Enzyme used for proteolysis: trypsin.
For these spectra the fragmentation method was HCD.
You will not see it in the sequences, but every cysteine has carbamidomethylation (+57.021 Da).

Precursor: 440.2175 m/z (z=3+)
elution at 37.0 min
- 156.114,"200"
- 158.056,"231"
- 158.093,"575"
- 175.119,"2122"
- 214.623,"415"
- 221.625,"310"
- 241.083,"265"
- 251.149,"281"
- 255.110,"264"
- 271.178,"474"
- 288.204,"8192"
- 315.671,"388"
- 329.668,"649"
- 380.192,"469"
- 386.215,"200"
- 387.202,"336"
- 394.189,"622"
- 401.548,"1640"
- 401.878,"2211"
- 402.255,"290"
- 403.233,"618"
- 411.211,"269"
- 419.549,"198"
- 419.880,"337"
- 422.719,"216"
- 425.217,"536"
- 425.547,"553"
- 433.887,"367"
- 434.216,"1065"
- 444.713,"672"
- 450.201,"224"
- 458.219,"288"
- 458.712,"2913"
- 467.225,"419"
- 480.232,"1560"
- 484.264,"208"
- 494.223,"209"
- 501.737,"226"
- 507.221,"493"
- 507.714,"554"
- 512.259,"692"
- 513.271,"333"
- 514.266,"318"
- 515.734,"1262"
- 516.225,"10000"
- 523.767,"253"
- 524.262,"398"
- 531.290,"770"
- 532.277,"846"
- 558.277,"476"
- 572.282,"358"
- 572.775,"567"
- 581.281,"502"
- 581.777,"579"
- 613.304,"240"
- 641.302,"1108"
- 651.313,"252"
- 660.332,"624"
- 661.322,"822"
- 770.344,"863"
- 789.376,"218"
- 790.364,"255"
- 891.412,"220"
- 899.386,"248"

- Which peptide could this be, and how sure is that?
  DRRTEEEN[Deamidated]LR
How sure: 0.99
Lower-ranked matches: -

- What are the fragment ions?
  175.119,y1
288.204,y2
403.233,y3
532.277,y4
661.322,y5
790.364,y6
891.412,y7
524.262,y8(2+)
401.878,y9(3+)
214.623,b3(2+)
329.668,b5(2+)
394.189,b6(2+)
458.712,b7(2+)
516.225,b8(2+)
572.775,b9(2+)
158.093,y1-NH3
271.178,y2-NH3
514.266,y4-H2O
255.110,b2-NH3
411.211,b3-NH3
512.259,b4-NH3
641.302,b5-NH3
770.344,b6-NH3
899.386,b7-NH3
450.201,b7-NH3(2+)
507.221,b8-H2O(2+)
507.714,b8-NH3(2+)
434.216,p-H2O(3+)
387.202,internal-RTE